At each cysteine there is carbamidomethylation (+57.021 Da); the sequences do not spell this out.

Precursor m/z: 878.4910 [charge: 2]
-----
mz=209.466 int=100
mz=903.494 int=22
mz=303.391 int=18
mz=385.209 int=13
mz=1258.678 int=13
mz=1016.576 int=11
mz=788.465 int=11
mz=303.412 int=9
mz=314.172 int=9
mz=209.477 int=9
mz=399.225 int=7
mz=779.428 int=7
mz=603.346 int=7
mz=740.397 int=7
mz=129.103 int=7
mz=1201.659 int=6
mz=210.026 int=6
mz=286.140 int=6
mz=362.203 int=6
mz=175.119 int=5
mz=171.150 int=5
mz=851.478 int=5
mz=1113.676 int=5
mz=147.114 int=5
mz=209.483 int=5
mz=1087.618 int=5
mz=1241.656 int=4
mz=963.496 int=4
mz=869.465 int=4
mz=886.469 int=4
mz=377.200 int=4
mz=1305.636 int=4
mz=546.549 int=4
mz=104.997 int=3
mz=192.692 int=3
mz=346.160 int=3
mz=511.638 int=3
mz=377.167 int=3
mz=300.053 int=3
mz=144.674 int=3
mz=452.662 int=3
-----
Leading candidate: VVDALGNAIDGKGAINTK (0.99)
Mods: none; Molecular formula: C75H130N22O26; Theoretical neutral mass: 1754.9527 Da; Precursor error: +8.4 ppm; Explained intensity: 41%; Cleavages seen: 11 of 17; Protein: ATP synthase subunit alpha, mitochondrial (blw, P35381); Protein positions: 149-166; Observed mass: 1754.967 Da; Residues the ladder does not order: V1-D3, G11-K12, G13-I15, N16-T17
Assigned peaks: 129.103 y1-H2O | 147.114 y1 | 171.150 a2 | 286.140 int. VDA | 314.172 b3 | 362.203 y3 | 385.209 b4 | 399.225 int. VDAL | 603.346 y6 | 740.397 b8 | 788.465 y8 | 886.469 y9-NH3 | 903.494 y9 | 1016.576 y10 | 1087.618 y11 | 1201.659 y12 | 1241.656 y13-NH3 | 1258.678 y13

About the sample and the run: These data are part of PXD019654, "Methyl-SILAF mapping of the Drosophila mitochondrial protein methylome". The sample material stems from Drosophila melanogaster. Digested with trypsin. Fragmentation was done with HCD.